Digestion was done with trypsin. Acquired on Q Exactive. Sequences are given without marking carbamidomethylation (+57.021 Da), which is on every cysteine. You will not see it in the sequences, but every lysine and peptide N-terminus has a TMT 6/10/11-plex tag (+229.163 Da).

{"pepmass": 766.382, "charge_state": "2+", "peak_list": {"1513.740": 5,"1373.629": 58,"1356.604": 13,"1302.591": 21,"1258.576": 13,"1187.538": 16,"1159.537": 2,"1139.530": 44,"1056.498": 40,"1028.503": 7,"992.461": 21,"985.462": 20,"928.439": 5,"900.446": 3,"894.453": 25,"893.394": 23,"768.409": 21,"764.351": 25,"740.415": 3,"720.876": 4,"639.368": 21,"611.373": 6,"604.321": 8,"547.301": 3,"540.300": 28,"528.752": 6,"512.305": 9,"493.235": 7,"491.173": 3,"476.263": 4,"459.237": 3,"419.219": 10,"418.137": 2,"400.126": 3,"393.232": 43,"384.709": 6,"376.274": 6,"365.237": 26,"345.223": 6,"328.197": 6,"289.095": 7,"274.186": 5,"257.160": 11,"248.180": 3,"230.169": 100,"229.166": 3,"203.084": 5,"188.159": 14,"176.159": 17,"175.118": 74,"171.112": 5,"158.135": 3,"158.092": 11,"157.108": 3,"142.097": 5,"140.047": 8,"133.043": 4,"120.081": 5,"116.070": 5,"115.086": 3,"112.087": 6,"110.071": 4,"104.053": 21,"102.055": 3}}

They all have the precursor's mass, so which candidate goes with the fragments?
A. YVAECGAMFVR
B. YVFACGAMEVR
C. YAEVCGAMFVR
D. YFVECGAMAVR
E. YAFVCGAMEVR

D - YFVECGAMAVR.

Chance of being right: 0.99
Peak labels:
ion	m/z
y1	175.118
y2	274.186
y3	345.223
y4	476.263
y5	547.301
y6	604.321
y7	764.351
y8	893.394
y9	992.461
y10	1139.530
b1	393.232
b2	540.300
b3	639.368
b4	768.409
b5	928.439
b6	985.462
b7	1056.498
b8	1187.538
b9	1258.576
y1-H2O	157.108
y1-NH3	158.092
y2-NH3	257.160
y3-NH3	328.197
y4-NH3	459.237
a1	365.237
a2	512.305
a3	611.373
a4	740.415
a5	900.446
a7	1028.503
a8	1159.537
int AV	171.112
int AM	203.084
int CGA	289.095
int ECGA	418.137
immonium E	102.055
immonium M	104.053
immonium R-NH3	112.087
immonium F	120.081
immonium C(cam)	133.043
tag ion	230.169